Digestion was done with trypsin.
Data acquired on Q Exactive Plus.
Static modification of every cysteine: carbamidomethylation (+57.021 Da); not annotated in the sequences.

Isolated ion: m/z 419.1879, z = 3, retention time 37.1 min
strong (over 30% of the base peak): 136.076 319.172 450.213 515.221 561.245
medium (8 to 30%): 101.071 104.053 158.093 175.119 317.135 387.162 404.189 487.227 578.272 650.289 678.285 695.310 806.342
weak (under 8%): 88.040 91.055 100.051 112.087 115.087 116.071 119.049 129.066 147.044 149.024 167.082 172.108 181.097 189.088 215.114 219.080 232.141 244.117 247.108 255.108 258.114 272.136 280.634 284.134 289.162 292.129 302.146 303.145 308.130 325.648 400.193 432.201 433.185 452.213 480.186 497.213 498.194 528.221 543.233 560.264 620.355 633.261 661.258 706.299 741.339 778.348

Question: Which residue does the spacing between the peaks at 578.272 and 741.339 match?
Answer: The separation is 163.067, consistent with tyrosine (Y) at residue mass 163.063.

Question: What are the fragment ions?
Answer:
y1 175.12
y2 232.14
y3 319.17
y4 450.21
y5 578.27
y6 741.34
b2 272.14
b3 387.16
b4 515.22
b4²⁺ 258.11
b5 678.29
b6 806.34
y1-NH3 158.09
y2-NH3 215.11
y3-NH3 302.15
y4-H2O 432.20
y4-NH3 433.19
y5-H2O 560.26
y5-NH3 561.25
y5-H2O²⁺ 280.63
b2-NH3 255.11
b4-H2O 497.21
b4-NH3 498.19
b5-NH3 661.26
a1 88.04
a4 487.23
a5 650.29
a6 778.35
int(MS) 219.08
int(QY) 292.13
int(RDQ) 400.19
Imm-Q 101.07
Imm-M 104.05
Imm-R-NH3 112.09
Imm-Y 136.08

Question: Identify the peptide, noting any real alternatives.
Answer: DRDQYQMSGR (prob. 99%)

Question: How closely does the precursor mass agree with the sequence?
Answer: Calc. m/z 419.1877, error +0.6 ppm.

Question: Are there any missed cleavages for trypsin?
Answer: Missed cleavage count: 1; located after R2.